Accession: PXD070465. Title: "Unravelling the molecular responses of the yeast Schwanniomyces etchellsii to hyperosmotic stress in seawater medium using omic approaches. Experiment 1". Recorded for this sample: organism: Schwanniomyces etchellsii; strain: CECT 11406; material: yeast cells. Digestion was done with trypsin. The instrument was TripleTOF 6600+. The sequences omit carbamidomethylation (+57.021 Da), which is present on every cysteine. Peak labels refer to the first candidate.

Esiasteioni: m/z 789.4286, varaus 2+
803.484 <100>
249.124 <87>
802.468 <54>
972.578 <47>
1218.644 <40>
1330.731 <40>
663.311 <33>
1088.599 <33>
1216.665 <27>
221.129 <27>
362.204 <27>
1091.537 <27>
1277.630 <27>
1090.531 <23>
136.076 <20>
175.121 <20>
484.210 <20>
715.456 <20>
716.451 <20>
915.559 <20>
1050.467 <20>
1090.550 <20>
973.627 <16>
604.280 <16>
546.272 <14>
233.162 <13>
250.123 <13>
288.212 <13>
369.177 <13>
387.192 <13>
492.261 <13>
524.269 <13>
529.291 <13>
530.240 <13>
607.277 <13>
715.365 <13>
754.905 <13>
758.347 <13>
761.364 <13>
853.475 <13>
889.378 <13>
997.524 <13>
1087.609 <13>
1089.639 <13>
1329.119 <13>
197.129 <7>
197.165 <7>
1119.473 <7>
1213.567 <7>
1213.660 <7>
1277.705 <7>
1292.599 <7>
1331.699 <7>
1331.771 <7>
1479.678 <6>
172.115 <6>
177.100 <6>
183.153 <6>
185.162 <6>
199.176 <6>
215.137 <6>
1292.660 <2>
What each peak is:
175.121	y1
221.129	a2
249.124	b2
362.204	b3
663.311	b6
715.456	y6
802.468	y7
915.559	y8
972.578	y9
1087.609	y10
1216.665	y11
Possible sequences: {"TFIEDGISSNLIIR": "very high"}
Modifications: none | Molecular formula: C70H116N18O23 | Precursor error: -2.2 ppm | Bond coverage: 8 of 13 | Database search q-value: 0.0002